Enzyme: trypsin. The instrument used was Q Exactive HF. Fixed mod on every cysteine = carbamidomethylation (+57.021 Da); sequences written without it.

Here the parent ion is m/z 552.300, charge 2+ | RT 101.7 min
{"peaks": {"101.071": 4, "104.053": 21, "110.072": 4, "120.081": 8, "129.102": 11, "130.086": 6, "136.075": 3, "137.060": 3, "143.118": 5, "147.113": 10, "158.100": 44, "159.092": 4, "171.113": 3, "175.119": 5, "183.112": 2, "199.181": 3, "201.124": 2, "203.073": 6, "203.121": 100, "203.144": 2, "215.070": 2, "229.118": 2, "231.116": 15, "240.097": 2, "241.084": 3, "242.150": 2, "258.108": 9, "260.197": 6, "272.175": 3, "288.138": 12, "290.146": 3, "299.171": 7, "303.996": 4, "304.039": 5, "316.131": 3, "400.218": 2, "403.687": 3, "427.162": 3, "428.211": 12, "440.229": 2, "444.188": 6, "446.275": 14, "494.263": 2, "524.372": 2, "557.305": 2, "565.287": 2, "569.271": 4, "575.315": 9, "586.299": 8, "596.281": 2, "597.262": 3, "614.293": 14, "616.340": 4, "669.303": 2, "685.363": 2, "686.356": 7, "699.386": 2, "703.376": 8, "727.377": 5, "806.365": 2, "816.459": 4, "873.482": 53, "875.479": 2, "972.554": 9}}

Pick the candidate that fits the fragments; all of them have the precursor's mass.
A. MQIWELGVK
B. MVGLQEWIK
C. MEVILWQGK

B
The counts of b and y ions that match are 2 for A, 10 for B and 2 for C.

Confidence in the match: 99%
Labelled peaks:
ion	m/z
y1	147.11
y2	260.20
y3	446.28
y4	575.32
y5	703.38
y6	816.46
y7	873.48
y8	972.55
b2	231.12
b3	288.14
y1-18	129.10
y1-17	130.09
y4-18	557.31
y5-18	685.36
y5-17	686.36
y6-17^2	400.22
a2	203.12
int GL-28	143.12
int GL	171.11
int QE-18	240.10
int LQ	242.15
int QE	258.11
int GLQ	299.17
int EW	316.13
int GLQE	428.21
int QEW	444.19
immonium Q	101.07
immonium M	104.05
immonium W	159.09